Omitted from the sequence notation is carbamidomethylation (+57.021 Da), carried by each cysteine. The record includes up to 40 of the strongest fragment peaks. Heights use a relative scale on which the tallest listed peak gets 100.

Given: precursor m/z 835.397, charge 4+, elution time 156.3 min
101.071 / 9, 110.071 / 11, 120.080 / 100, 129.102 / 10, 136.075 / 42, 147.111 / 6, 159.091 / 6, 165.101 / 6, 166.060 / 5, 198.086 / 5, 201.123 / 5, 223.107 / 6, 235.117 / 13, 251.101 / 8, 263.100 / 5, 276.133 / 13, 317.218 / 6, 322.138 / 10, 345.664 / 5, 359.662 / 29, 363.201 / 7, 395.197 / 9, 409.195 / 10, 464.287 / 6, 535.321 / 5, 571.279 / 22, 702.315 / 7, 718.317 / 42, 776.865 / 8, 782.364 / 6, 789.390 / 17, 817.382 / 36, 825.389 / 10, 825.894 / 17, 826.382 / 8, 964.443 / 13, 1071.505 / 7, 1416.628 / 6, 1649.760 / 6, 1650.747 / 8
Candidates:
1. DRDIAM[+15.9949]VFQSYALYPHMNVYQNMAFGLK - 0.90
Calculated mass: 3337.5722 Da; Intensity explained: 84%; Bonds covered: 11 of 27; Measured neutral mass: 3337.559 Da; Residues whose order the peaks leave open: D1-A5, Q9-Y14, H16-V19, Y20-M23, G26-L27
Peak identities:
147.111: y1
317.218: y3
464.287: y4
535.321: y5
1071.505: y9
776.865: y13 2+
1649.760: y14
825.389: y14 2+
571.279: b5
718.317: b6
359.662: b6 2+
817.382: b7
409.195: b7 2+
964.443: b8
129.102: y1-H2O
789.390: a7
223.107: int(SY-CO)
235.117: int(PH)
251.101: int(SY)
276.133: int(FQ)
322.138: int(SYA)
101.071: Imm-Q
110.071: Imm-H
120.080: Imm-F
136.075: Imm-Y
825.894: y14 2+ iso1

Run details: The digesting enzyme was trypsin. Acquisition details: instrument Q Exactive, fragmentation HCD.